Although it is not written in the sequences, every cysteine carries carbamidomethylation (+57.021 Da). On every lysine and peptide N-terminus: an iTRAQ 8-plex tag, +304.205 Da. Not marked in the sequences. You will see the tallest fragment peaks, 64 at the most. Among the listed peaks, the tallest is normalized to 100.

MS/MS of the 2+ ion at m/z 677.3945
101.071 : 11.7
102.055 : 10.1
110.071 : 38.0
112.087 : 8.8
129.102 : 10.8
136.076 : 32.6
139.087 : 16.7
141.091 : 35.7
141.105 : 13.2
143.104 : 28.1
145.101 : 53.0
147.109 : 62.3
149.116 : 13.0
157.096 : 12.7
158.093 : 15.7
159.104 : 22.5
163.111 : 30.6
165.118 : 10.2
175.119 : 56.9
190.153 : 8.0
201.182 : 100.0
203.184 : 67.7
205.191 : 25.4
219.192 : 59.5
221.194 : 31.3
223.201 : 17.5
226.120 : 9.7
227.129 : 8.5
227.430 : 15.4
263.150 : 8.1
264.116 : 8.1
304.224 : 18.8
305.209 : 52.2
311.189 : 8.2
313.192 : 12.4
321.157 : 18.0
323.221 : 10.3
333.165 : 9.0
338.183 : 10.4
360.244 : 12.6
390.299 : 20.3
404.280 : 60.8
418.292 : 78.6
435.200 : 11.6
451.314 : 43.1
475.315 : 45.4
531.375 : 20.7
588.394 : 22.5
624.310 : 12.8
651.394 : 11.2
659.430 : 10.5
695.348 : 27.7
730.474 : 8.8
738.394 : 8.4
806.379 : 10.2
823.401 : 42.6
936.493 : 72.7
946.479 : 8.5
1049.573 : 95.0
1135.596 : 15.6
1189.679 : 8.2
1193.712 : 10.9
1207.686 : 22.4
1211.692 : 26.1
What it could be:
1. LLQAATNYR (confidence 99%)
Formula: C53[13C]7H100N17[15N]O17 | Calculated monoisotopic mass: 1352.7719 Da | Precursor error: +1.9 ppm | Backbone bonds with an ion: 6 of 8 | Observed mass: 1352.774 Da | Stretches of unproven order: A5-N7
Peak assignments:
418.292: b1
936.493: y8
175.119: y1
823.401: y7
136.076: imm. Y
695.348: y6
531.375: b2
390.299: a1
321.157: y2-17
158.093: y1-17
624.310: y5
101.071: imm. Q
435.200: y3-17
659.430: b3
338.183: y2
806.379: y7-17
112.087: imm. R-17
730.474: b4

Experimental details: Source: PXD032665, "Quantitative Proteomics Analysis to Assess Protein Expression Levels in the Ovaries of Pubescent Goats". Sampled organism(s): Capra hircus. Ovarian proteins extracted, trypsin digested, iTRAQ labelled and pooled; Easy-nLC 1200 C18 nano-LC (60 min gradient) coupled to Orbitrap Exploris 480, nano-ESI positive, data-dependent acquisition with HCD. Conditions of this sample: strain: Anhui white goat; material: ovary; itraq mix: prepubertal and pubertal ovaries. The enzyme used for digestion was trypsin.